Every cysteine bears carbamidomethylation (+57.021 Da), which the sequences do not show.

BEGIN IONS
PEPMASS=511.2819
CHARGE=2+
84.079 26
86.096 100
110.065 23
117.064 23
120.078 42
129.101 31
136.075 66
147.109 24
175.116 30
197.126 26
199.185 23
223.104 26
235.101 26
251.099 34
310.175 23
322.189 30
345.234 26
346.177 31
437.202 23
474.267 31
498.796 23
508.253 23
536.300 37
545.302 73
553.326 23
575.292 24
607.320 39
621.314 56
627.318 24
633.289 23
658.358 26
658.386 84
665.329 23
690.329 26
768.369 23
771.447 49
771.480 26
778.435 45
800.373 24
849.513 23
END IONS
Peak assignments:
mz,ion
175.12,y1 +R
474.27,y4 +EIG
545.30,y5 +A
658.39,y6 +L
771.48,y7 +L
251.10,b2 +YS
346.18,b3-H2O
223.10,a2
86.10,Imm-L/I
136.08,Imm-Y
Peptide candidates:
* YSLLAEIGR (prob. 0.99)
PTMs: none; Chemical formula: C46H76N12O14; Monoisotopic mass: 1020.5604 Da; Precursor error: -10.9 ppm; Matched intensity: 37%; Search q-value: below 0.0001; From protein: Serine/threonine-protein kinase 35 (STK35, Q8TDR2); Protein positions: 202-210; Protein's organism: Homo sapiens; Neutral mass: 1020.549 Da; Order taken from the database: Y1-S2, E6-G8

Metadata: The analysed material came from Homo sapiens. One-shot shotgun proteome profiling of a human induced pluripotent stem cell line without prefractionation, using a long monolithic silica C18 capillary column and a long gradient. Measurements were made in triplicate to build a customised protein database. Recorded for this sample: strain: 201B7 induced pluripotent stem cell line (passage 32); material: cell lysate tryptic digest. Peptides were generated by digestion with trypsin. Mass spectrometer used: TripleTOF 5600.